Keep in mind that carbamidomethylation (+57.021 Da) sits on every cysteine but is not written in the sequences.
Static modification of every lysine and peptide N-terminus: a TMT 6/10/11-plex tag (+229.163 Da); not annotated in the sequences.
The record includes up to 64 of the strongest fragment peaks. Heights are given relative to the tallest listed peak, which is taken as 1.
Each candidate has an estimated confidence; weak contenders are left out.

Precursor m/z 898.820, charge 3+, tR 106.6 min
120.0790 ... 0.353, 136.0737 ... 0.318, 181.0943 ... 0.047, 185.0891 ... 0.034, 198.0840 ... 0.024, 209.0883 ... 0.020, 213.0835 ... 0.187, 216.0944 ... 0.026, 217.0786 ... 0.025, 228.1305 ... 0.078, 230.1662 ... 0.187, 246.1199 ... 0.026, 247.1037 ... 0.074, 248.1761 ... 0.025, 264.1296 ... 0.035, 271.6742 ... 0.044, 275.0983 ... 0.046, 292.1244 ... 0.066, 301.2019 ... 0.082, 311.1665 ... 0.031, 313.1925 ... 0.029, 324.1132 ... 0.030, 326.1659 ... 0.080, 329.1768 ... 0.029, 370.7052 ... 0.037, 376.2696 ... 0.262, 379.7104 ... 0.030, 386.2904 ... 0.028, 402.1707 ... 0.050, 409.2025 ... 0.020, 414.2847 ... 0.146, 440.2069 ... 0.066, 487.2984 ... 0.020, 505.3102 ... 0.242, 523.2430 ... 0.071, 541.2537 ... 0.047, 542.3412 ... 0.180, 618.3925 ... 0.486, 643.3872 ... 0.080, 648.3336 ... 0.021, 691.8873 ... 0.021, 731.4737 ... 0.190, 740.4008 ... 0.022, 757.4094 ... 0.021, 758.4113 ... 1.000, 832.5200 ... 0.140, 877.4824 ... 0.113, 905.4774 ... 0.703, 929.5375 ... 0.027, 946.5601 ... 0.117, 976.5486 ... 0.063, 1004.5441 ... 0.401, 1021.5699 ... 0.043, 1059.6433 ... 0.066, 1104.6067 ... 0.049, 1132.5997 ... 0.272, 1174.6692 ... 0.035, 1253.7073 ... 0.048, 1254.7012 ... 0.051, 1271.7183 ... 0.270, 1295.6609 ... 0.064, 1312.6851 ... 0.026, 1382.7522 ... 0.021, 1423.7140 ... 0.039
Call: AIQTDFVQYQPDLNTILEK, probability 99%
Elemental formula: C117[13C]8H198N26[15N]2O37; Monoisotopic mass: 2693.4682 Da; Share of listed intensity explained: 91%; Cleavages seen: 18 of 18; Taxon: Mus musculus; Observed mass: 2693.438 Da
Peaks accounted for:
120.0790 ... 0.353 "Imm-F", 136.0737 ... 0.318 "Imm-Y", 181.0943 ... 0.047 "?", 185.0891 ... 0.034 "int. PD-CO", 198.0840 ... 0.024 "int. NT-H2O", 209.0883 ... 0.020 "?", 213.0835 ... 0.187 "int. PD", 216.0944 ... 0.026 "int. NT", 217.0786 ... 0.025 "int. TD", 228.1305 ... 0.078 "int. VQ", 230.1662 ... 0.187 "intact tag", 246.1199 ... 0.026 "?", 247.1037 ... 0.074 "?", 248.1761 ... 0.025 "?", 264.1296 ... 0.035 "int. QY-CO", 271.6742 ... 0.044 "?", 275.0983 ... 0.046 "?", 292.1244 ... 0.066 "int. QY", 301.2019 ... 0.082 "b1", 311.1665 ... 0.031 "int. LNT-H2O", 313.1925 ... 0.029 "?", 324.1132 ... 0.030 "?", 326.1659 ... 0.080 "int. PDL", 329.1768 ... 0.029 "int. LNT", 370.7052 ... 0.037 "?", 376.2696 ... 0.262 "y1", 379.7104 ... 0.030 "?", 386.2904 ... 0.028 "a2", 402.1707 ... 0.050 "?", 409.2025 ... 0.020 "?", 414.2847 ... 0.146 "b2", 440.2069 ... 0.066 "int. PDLN", 487.2984 ... 0.020 "y2-H2O", 505.3102 ... 0.242 "y2", 523.2430 ... 0.071 "?", 541.2537 ... 0.047 "int. PDLNT", 542.3412 ... 0.180 "b3", 618.3925 ... 0.486 "y3", 643.3872 ... 0.080 "b4", 648.3336 ... 0.021 "?", 691.8873 ... 0.021 "?", 731.4737 ... 0.190 "y4", 740.4008 ... 0.022 "b5-H2O", 757.4094 ... 0.021 "?", 758.4113 ... 1.000 "b5", 832.5200 ... 0.140 "y5", 877.4824 ... 0.113 "a6", 905.4774 ... 0.703 "b6", 929.5375 ... 0.027 "y6-NH3", 946.5601 ... 0.117 "y6", 976.5486 ... 0.063 "a7", 1004.5441 ... 0.401 "b7", 1021.5699 ... 0.043 "?", 1059.6433 ... 0.066 "y7", 1104.6067 ... 0.049 "a8", 1132.5997 ... 0.272 "b8", 1174.6692 ... 0.035 "y8", 1253.7073 ... 0.048 "y9-H2O", 1254.7012 ... 0.051 "y9-NH3", 1271.7183 ... 0.270 "y9", 1295.6609 ... 0.064 "b9", 1312.6851 ... 0.026 "?", 1382.7522 ... 0.021 "y10-NH3", 1423.7140 ... 0.039 "b10"

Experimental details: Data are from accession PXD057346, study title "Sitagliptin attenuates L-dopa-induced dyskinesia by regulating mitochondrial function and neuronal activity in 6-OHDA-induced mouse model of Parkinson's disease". Derived from Mus musculus. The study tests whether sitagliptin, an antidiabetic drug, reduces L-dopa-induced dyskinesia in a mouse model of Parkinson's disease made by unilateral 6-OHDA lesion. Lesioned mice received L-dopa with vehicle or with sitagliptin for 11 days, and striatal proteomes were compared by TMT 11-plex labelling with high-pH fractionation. Conditions of this sample: run type: fraction series; material: striatum; mixed conditions: vehicle + L-dopa and sitagliptin + L-dopa; fraction: fraction 07. enzyme=trypsin. Data were collected with HCD fragmentation on Orbitrap Exploris 240.